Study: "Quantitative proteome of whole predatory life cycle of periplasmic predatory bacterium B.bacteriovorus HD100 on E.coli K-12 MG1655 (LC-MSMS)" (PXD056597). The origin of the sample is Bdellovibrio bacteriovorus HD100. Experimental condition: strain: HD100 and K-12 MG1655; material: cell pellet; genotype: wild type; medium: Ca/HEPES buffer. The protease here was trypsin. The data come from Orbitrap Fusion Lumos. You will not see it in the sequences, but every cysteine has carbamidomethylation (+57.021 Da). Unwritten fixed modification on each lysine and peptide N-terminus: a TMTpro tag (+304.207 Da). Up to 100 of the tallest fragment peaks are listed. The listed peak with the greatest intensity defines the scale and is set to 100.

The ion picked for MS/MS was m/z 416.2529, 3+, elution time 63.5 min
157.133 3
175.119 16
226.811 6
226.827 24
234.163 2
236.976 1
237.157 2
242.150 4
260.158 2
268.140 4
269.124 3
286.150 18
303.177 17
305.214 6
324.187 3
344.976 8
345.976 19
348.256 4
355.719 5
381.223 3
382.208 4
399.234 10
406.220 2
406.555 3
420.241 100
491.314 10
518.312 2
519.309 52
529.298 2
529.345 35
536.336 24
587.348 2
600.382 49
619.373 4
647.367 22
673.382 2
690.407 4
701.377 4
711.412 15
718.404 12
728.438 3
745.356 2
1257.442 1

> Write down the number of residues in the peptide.
It contains 8 residues.

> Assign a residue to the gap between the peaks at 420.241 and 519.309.
Measured gap 99.068 versus residue mass 99.068: a match to valine (V).

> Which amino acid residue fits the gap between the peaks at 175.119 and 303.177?
Taking the difference yields 128.058, in agreement with glutamine (Q), residue mass 128.059.

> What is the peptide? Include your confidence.
DVQALLQR
Match probability: 0.99

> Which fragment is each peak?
[(175.119, "y1+"), (242.150, "internal LQ"), (286.150, "y2-NH3+"), (303.177, "y2+"), (305.214, "cleaved tag"), (399.234, "y3-NH3+"), (420.241, "b1+"), (491.314, "a2+"), (519.309, "b2+"), (529.345, "y4+"), (600.382, "y5+"), (619.373, "a3+"), (647.367, "b3+"), (690.407, "a4+"), (701.377, "b4-NH3+"), (711.412, "y6-NH3+"), (718.404, "b4+"), (728.438, "y6+")]

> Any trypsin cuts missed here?
Zero missed sites.

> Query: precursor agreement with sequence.
Expected m/z 416.2528; deviation +0.2 ppm.

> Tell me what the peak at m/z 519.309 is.
The peak at m/z 519.309 is assigned to b2+, which represents the first 2 residues (DV), charge 1+.